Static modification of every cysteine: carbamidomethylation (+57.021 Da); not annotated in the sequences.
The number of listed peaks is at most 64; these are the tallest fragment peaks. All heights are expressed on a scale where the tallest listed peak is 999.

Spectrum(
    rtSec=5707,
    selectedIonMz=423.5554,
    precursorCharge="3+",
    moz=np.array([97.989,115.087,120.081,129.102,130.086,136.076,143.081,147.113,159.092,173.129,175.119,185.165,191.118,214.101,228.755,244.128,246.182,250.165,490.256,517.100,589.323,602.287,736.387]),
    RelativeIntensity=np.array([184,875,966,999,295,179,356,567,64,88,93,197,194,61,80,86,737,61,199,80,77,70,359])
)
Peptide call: AAFDKFVEDVK
Assignment confidence: 99%
PTMs: none
Elemental formula: C59H89N13O18
Monoisotopic mass: 1267.6449 Da
Bond coverage: 6 of 10
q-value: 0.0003
Protein match: Actin-depolymerizing factor 1, isoforms a/b (F53E2.2, Q07750)
Protein's organism: Caenorhabditis elegans
Precursor neutral mass: 1267.644 Da
Assigned peaks:
147.11	y1
246.18	y2
490.26	y4
589.32	y5
736.39	y6
143.08	b2
129.10	y1-H2O
130.09	y1-NH3
115.09	a2
244.13	internal DK
120.08	imm. F

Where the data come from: The biological source of the sample is Caenorhabditis elegans. Sample conditions: material: whole animals, neuronal proteins labelled by TurboID; genotype: pan-neuronal pkc-1(A160E) gain of function; pan-neuronal TurboID; time: young adult; extract: streptavidin-enriched proteins, total peptides. Enzyme used for proteolysis: trypsin. Spectra from Q Exactive HF, fragmentation method HCD.